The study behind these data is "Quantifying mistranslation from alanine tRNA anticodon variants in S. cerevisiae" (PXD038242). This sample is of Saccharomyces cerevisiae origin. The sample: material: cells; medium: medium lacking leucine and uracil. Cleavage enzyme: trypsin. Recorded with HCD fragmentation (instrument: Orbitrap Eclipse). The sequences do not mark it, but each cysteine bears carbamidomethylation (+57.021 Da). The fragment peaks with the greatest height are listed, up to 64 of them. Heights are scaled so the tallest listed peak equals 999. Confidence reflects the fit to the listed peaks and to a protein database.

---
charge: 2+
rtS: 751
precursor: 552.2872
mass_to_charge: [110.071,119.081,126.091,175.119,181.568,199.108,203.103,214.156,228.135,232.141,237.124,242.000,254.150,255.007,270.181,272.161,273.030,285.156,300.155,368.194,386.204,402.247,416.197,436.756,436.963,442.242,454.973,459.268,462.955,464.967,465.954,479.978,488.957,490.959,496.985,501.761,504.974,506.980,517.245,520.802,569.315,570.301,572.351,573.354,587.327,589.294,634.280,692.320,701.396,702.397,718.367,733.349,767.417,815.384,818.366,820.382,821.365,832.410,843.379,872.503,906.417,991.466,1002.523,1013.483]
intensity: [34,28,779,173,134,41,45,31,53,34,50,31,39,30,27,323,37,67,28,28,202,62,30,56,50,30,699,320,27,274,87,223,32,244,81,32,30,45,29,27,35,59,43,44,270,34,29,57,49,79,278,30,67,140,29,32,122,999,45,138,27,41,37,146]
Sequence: TK[Acetyl]NMQGGK[Acetyl]R
Est. probability: 0.90
Lower-ranked matches: none
Elemental formula: C44H78N16O15S
Calculated mass: 1102.5553 Da
Precursor mass error: +4.1 ppm
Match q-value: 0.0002
Protein match: Protein EAP1 (EAP1, P36041)
Taxon: Saccharomyces cerevisiae
Order not fixed by the main ion series: G7-K8
Marked peaks:
  126.09 imm K(ac)-NH3
  175.12 y1
  228.14 GK[Acetyl] internal
  254.15 b2-H2O
  272.16 b2
  285.16 K[Acetyl]N internal
  368.19 b3-H2O
  386.20 b3
  402.25 y3
  416.20 K[Acetyl]NM internal
  442.24 y4-NH3
  459.27 y4
  501.76 y8^2
  517.25 b4
  570.30 y5-NH3
  587.33 y5
  718.37 y6
  815.38 y7-NH3
  832.41 y7
  1002.52 y8